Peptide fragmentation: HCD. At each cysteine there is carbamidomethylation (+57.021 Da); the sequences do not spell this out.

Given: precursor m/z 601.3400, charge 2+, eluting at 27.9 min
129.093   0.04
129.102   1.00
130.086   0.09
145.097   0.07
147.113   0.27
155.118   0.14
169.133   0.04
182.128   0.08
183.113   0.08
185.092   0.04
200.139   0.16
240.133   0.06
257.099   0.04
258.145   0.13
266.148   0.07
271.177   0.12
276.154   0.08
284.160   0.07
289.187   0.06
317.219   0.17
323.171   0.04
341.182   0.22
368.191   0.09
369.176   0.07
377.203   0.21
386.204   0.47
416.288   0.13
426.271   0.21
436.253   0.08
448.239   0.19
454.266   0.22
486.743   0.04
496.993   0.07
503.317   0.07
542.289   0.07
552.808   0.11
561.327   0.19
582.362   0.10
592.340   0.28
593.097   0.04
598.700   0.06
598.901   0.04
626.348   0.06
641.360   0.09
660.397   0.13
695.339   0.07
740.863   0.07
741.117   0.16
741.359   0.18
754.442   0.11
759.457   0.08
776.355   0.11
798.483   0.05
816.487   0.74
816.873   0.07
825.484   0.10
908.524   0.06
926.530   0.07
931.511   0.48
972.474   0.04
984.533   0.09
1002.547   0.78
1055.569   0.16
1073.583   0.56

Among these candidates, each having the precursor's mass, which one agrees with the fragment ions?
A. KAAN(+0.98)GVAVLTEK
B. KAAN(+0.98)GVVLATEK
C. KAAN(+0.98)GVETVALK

B

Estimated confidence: probable
Peaks accounted for: y(1)-H2O+ 129.102 | y(1)-NH3+ 130.086 | y(1)+ 147.113 | b(2)-H2O+ 182.128 | b(2)-NH3+ 183.113 | b(2)+ 200.139 | y(2)-H2O+ 258.145 | b(3)+ 271.177 | y(2)+ 276.154 | b(4)-H2O+ 368.191 | b(4)-NH3+ 369.176 | y(3)+ 377.203 | b(4)+ 386.204 | y(4)+ 448.239 | b(6)+ 542.289 | y(5)+ 561.327 | prec-H2O++ 592.340 | b(7)+ 641.360 | y(6)+ 660.397 | b(8)+ 754.442 | y(7)+ 759.457 | y(8)+ 816.487 | b(9)+ 825.484 | b(10)-H2O+ 908.524 | b(10)+ 926.530 | y(9)+ 931.511 | y(10)-H2O+ 984.533 | y(10)+ 1002.547 | b(11)+ 1055.569 | y(11)+ 1073.583